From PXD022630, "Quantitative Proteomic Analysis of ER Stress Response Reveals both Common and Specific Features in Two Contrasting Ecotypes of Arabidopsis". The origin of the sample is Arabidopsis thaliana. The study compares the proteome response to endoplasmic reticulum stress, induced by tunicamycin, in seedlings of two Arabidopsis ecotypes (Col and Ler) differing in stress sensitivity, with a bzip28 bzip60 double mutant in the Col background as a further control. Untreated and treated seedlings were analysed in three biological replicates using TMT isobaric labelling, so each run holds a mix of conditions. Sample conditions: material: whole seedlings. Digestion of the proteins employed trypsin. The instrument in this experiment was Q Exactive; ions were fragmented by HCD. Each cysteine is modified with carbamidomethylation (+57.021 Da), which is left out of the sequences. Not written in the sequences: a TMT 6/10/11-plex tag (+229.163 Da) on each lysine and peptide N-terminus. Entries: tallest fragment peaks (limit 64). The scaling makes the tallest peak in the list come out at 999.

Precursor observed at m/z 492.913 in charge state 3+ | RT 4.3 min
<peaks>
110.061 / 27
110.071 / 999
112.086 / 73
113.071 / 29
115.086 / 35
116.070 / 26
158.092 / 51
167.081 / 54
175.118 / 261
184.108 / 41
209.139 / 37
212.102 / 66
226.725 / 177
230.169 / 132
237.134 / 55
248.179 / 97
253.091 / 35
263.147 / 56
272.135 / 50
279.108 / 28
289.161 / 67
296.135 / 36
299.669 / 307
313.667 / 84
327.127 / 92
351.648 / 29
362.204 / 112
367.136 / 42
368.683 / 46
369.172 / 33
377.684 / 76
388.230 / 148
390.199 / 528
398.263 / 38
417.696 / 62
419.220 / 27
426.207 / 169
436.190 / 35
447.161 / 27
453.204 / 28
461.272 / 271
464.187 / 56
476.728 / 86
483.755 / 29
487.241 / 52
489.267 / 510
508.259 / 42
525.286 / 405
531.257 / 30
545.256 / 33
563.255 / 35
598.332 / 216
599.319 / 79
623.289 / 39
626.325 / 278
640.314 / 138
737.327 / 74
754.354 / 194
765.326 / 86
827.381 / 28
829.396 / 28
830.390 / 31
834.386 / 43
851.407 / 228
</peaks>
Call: CVHPNDHVNR
Probability: 0.99
Calculated monoisotopic mass: 1475.7255 Da
Precursor neutral mass: 1475.717 Da
Interpreted peaks:
<peaks>
110.061 / 27 "?"
110.071 / 999 "H immonium"
112.086 / 73 "R-NH3 immonium"
113.071 / 29 "?"
115.086 / 35 "?"
116.070 / 26 "?"
158.092 / 51 "y1-NH3"
167.081 / 54 "?"
175.118 / 261 "y1"
184.108 / 41 "int(PN-CO)"
209.139 / 37 "int(VH-CO)"
212.102 / 66 "int(PN)"
226.725 / 177 "?"
230.169 / 132 "cleaved tag"
237.134 / 55 "int(VH)"
248.179 / 97 "?"
253.091 / 35 "int(DH)"
263.147 / 56 "y4++"
272.135 / 50 "y2-NH3"
279.108 / 28 "?"
289.161 / 67 "y2"
296.135 / 36 "?"
299.669 / 307 "?"
313.667 / 84 "b3++"
327.127 / 92 "int(PND)"
351.648 / 29 "?"
362.204 / 112 "?"
367.136 / 42 "int(NDH)"
368.683 / 46 "?"
369.172 / 33 "y6-NH3++"
377.684 / 76 "y6++"
388.230 / 148 "y3"
390.199 / 528 "b1"
398.263 / 38 "?"
417.696 / 62 "y7-NH3++"
419.220 / 27 "?"
426.207 / 169 "y7++"
436.190 / 35 "?"
447.161 / 27 "?"
453.204 / 28 "?"
461.272 / 271 "a2"
464.187 / 56 "int(HPND)"
476.728 / 86 "b6++"
483.755 / 29 "?"
487.241 / 52 "precursor-NH3+++"
489.267 / 510 "b2"
508.259 / 42 "y4-NH3"
525.286 / 405 "y4"
531.257 / 30 "?"
545.256 / 33 "b7++"
563.255 / 35 "int(PNDHV)"
598.332 / 216 "a3"
599.319 / 79 "?"
623.289 / 39 "y5-NH3"
626.325 / 278 "b3"
640.314 / 138 "y5"
737.327 / 74 "y6-NH3"
754.354 / 194 "y6"
765.326 / 86 "?"
827.381 / 28 "?"
829.396 / 28 "?"
830.390 / 31 "?"
834.386 / 43 "y7-NH3"
851.407 / 228 "y7"
</peaks>